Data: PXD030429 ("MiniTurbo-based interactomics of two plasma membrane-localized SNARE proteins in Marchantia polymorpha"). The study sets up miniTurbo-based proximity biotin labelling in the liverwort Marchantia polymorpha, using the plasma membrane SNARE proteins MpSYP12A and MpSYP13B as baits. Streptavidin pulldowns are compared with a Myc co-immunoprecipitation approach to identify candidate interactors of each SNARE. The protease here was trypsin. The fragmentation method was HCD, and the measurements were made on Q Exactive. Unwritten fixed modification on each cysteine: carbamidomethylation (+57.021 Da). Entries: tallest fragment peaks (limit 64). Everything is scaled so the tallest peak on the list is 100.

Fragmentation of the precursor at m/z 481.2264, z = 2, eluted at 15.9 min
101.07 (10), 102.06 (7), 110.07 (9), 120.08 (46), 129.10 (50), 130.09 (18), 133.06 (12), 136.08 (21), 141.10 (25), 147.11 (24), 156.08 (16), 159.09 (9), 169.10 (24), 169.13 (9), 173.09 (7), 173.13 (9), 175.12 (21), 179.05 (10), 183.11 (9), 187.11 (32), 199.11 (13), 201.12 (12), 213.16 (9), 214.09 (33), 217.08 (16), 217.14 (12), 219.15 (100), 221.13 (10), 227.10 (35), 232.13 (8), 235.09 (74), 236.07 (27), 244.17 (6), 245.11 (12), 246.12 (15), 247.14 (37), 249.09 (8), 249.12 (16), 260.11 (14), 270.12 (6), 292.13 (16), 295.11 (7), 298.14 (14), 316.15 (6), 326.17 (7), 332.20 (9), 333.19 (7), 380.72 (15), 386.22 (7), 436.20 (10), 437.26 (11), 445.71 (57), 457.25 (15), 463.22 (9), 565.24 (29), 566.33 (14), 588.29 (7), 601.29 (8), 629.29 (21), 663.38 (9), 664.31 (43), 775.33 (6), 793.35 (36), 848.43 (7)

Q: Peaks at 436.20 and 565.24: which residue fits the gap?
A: Observed difference: 129.04. Matching residue: glutamate (E). Residue mass: 129.04.

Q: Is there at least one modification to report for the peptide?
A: Nope.

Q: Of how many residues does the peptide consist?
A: It has 8 residues.

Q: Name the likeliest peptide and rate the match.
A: APEVETCR - 99%

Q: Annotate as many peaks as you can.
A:
- y7++, 445.71
- y5, 664.31
- y6, 793.35
- y4, 565.24
- a2, 141.10
- b2, 169.10
- y1, 175.12
- b3, 298.14
- y3, 436.20
- imm E, 102.06
- internal PEV, 326.17

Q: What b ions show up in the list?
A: b2 and b3.

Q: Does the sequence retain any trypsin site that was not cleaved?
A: Missed cleavages: none.

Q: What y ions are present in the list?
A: y1, y3, y4, y5, y6 and y7.